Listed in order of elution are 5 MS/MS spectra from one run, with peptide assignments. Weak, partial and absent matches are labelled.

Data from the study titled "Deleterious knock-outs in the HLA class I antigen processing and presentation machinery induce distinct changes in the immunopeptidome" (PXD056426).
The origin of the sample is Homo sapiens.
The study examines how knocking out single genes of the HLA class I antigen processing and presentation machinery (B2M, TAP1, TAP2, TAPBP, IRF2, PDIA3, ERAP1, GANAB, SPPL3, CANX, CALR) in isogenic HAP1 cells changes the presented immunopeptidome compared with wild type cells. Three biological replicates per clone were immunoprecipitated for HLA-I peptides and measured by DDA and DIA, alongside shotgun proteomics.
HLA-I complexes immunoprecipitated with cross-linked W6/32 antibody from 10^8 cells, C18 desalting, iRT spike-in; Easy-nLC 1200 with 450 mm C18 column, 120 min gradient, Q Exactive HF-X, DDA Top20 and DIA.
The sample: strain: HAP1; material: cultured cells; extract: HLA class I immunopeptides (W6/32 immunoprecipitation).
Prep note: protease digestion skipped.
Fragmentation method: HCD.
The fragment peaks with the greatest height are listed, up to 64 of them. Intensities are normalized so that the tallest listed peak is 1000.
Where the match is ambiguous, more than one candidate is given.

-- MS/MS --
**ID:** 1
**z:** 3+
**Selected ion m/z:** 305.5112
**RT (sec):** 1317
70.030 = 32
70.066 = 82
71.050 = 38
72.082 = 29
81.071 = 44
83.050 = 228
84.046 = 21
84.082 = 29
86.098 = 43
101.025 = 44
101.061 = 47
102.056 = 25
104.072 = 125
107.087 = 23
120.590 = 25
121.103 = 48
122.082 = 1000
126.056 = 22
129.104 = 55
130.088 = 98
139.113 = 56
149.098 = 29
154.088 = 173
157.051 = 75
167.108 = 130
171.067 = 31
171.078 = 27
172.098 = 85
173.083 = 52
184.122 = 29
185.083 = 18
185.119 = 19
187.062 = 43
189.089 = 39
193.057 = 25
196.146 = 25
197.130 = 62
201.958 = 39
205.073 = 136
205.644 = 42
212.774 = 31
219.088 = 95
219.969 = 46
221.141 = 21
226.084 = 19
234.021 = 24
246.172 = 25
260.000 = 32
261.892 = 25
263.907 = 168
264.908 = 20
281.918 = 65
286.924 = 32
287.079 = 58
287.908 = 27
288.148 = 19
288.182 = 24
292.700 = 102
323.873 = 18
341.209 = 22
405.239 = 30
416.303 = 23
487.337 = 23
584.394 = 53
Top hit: SENPAKRL
Probability correct: 0.55
Also possible: none
Assignments:
416.303 → y(3)
487.337 → y(4)
584.394 → y(5)
292.700 → y(5)(2+)
341.209 → y(6)-17(2+)
405.239 → y(7)-18(2+)
189.089 → a(2)
70.066 → imm(P)
84.046 → imm(E-18)
84.082 → imm(K-17)
86.098 → imm(L/I)
102.056 → imm(E)

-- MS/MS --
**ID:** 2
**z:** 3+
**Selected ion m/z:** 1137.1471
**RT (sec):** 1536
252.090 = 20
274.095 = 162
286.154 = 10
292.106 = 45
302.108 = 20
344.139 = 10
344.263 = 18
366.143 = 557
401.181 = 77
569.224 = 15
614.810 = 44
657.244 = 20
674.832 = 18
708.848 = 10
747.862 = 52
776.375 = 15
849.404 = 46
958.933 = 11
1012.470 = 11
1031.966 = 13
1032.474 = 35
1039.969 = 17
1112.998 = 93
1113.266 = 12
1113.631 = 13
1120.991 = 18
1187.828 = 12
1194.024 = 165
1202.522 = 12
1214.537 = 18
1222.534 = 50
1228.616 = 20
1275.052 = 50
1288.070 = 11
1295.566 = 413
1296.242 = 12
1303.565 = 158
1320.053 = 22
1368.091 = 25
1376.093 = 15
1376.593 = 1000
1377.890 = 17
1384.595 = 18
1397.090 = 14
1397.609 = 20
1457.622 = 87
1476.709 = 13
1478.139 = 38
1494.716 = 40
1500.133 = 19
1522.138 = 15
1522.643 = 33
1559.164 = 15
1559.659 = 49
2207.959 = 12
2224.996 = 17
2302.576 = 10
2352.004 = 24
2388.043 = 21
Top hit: unidentified

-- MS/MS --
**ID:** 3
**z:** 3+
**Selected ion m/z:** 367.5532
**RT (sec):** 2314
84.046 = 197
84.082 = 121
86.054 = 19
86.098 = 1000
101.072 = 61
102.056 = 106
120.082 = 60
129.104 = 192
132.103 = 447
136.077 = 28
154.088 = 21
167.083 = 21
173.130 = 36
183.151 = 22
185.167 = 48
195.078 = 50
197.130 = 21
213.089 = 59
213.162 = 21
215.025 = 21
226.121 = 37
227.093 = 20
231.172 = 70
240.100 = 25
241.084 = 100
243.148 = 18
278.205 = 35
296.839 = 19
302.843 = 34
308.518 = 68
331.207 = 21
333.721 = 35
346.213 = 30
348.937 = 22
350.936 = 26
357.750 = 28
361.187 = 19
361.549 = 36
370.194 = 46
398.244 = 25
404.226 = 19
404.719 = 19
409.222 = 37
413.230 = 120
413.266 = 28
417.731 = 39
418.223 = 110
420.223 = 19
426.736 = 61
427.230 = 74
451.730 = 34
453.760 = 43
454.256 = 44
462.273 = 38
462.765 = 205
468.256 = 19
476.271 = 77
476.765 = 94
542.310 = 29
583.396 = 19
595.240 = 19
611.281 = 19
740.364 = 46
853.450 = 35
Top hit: QEENKKIVL
Probability correct: 0.80
Also possible: AVQAGDSKIVI (prob. 0.05)
The evidence is split between these peptides.
Assignments for the leading candidate:
132.103 → y(1)
231.172 → y(2)
357.750 → y(6)(2+)
213.162 → y(2)-18
583.396 → y(5)-17
413.266 → y(7)-18(2+)
240.100 → b(2)-18
241.084 → b(2)-17
611.281 → b(5)-18
740.364 → b(6)-17
370.194 → b(6)-18(2+)
853.450 → b(7)-17
426.736 → b(7)-18(2+)
427.230 → b(7)-17(2+)
476.271 → b(8)-18(2+)
476.765 → b(8)-17(2+)
101.072 → a(1)
361.549 → prec-18(3+)
243.148 → int(NK)
84.046 → imm(E-18)
84.082 → imm(K-17)
86.098 → imm(L/I)
102.056 → imm(E)

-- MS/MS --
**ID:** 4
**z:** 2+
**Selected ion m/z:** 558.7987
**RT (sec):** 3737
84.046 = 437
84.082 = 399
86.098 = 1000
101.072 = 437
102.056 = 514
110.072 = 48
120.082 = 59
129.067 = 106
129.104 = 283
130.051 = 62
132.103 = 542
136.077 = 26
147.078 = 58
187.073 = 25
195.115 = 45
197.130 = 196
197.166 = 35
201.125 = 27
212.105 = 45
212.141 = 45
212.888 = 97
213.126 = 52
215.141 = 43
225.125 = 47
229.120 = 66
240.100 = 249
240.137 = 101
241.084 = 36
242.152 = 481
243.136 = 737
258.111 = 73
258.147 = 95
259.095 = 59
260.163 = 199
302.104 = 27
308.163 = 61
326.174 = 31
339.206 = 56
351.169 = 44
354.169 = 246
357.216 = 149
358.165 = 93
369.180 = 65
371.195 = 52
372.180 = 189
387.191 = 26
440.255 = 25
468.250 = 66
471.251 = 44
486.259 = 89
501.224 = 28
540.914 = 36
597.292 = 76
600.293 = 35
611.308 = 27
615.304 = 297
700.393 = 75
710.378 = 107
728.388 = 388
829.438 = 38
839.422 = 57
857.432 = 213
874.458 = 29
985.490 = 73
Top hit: KEVEELEQL
Probability correct: 0.90
Also possible: none
Assignments:
132.103 → y(1)
260.163 → y(2)
258.147 → b(2)
357.216 → b(3)
486.259 → b(4)
615.304 → b(5)
728.388 → b(6)
857.432 → b(7)
985.490 → b(8)
242.152 → y(2)-18
243.136 → y(2)-17
371.195 → y(3)-18
372.180 → y(3)-17
240.137 → b(2)-18
339.206 → b(3)-18
468.250 → b(4)-18
597.292 → b(5)-18
710.378 → b(6)-18
839.422 → b(7)-18
700.393 → a(6)
829.438 → a(7)
201.125 → int(EV-28)
229.120 → int(EV)
240.100 → int(EQ-18)
241.084 → int(EE-18)
258.111 → int(EQ)
259.095 → int(EE)
358.165 → int(EVE)
471.251 → int(VEEL)
501.224 → int(EELE)
84.046 → imm(E-18)
84.082 → imm(K-17)
86.098 → imm(L/I)
101.072 → imm(Q)
102.056 → imm(E)

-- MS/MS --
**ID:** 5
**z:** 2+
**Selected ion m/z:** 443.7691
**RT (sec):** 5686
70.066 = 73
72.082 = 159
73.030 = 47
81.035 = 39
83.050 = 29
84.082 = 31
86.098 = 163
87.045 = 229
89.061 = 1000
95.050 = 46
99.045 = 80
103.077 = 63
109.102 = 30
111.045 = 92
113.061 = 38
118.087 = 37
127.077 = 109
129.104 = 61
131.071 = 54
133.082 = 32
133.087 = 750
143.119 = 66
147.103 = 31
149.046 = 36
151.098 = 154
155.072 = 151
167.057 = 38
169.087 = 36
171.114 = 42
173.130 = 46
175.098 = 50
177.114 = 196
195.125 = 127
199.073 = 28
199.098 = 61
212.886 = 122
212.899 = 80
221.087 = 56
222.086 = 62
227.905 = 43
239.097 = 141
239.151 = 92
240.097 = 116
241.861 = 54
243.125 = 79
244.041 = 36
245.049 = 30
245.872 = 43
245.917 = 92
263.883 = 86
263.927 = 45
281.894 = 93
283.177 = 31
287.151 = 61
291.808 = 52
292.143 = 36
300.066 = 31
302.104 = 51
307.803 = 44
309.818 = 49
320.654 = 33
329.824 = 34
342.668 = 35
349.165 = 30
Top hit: unidentified